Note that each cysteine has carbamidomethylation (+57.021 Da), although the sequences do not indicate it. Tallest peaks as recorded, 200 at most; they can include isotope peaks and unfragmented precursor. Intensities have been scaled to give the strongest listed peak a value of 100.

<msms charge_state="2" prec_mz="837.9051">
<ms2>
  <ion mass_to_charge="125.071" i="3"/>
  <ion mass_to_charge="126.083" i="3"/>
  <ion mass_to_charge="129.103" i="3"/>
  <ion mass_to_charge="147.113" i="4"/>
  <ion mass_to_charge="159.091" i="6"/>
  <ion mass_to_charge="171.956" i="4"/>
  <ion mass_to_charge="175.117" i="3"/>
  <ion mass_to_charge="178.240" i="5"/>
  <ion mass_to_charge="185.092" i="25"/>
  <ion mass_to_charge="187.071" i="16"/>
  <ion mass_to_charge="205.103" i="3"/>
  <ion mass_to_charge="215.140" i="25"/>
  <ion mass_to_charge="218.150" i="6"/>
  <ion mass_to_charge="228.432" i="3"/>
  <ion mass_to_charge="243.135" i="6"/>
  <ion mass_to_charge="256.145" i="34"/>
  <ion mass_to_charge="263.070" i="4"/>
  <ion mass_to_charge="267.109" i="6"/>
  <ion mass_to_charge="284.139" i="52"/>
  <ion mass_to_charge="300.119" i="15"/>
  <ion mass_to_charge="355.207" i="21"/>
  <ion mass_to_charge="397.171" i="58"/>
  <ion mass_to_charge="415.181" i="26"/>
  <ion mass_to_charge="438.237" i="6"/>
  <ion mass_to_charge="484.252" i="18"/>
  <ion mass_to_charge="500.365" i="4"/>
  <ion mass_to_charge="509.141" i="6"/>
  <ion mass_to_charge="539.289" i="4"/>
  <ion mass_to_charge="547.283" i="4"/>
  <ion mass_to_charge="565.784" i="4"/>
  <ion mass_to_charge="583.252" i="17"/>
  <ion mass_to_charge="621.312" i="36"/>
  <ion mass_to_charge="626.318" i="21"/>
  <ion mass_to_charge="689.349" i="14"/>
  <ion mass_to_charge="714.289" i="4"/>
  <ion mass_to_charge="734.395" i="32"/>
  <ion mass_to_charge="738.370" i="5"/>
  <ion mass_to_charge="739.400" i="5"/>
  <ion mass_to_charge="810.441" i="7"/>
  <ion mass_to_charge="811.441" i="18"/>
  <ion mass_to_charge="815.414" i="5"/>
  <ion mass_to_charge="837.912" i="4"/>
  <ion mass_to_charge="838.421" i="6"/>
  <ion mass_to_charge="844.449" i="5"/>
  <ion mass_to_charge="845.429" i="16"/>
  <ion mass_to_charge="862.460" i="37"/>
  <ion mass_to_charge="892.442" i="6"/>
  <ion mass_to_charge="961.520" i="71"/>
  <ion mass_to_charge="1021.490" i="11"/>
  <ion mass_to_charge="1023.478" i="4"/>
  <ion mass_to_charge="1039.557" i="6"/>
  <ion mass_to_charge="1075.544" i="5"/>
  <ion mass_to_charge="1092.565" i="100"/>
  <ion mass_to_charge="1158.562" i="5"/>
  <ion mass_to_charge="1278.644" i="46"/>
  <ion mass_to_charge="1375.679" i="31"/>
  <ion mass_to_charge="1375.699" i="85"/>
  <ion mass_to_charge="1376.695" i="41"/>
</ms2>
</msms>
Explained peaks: y9 at 1092.565; y11 at 1375.699; y8 at 961.520; b4 at 397.171; internal PW at 284.139; y10 at 1278.644; y11+i at 1376.695; y7 at 862.460; y5 at 621.312; internal PW-CO at 256.145; y6 at 734.395; internal PWM at 415.181; b2 at 185.092; y3 at 355.207; y4 at 484.252; b5 at 583.252; y7-NH3 at 845.429; internal AD at 187.071; b3 at 300.119; imm W at 159.091; p^2+i at 838.421; y2 at 218.150; internal HE at 267.109; y9-NH3 at 1075.544; y7-H2O at 844.449; b6 at 714.289; p^2 at 837.912; y1 at 147.113; y1-H2O at 129.103
Top candidate: (ac)-AADPWMVQLHEHAK - almost certain, 99%
Chemical formula: C75H111N21O21S
Error: -1.6 ppm
Explained intensity: 78%
Bond coverage: 12 of 13
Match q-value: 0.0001
Organism: Trichoplusia ni
Stretches of unproven order: A1-A2

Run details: Species in the dataset: Spodoptera frugiperda and Trichoplusia ni. Conditions of this sample: strain: High Five; material: cells; extract: tryptic peptides, high pH reversed-phase prefractionated; method: MaxQuant Andromeda peak list, HCD FTMS. Proteolysis: trypsin. Multiply charged fragments may be listed at their singly charged m/z, since the data were charge-deconvoluted.